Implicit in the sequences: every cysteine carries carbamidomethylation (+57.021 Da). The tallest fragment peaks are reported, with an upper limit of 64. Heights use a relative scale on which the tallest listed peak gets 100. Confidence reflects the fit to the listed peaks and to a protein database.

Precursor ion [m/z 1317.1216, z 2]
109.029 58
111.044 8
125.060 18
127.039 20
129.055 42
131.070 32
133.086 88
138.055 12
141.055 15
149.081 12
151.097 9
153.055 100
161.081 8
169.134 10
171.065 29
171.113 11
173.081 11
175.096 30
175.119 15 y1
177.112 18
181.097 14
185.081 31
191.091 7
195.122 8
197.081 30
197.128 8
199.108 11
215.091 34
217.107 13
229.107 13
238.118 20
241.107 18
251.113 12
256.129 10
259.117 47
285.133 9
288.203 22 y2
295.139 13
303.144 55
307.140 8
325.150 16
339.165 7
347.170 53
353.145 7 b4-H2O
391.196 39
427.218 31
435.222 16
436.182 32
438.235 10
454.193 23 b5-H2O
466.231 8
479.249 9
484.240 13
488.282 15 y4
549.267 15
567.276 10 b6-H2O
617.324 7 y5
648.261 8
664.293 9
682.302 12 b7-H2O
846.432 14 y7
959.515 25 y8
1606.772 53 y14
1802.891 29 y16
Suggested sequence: ESGPTLDMPVPSSFNDITQEAELR
Posterior probability: 90%
Modifications: none
Chemical formula: C112H177N29O42S
Precursor mass error: -1.5 ppm
Matched intensity: 17%
Bonds covered: 8 of 23
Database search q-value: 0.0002
Neutral mass: 2632.229 Da
Order not shown by the fragments: E1-M8, P9-V10, P11-D16, T18-Q19, A21-E22

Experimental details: Sample origin: Rattus norvegicus. Sample details: method: nanoLC-MS/MS, data-dependent acquisition, label-free. Proteins were proteolysed with trypsin.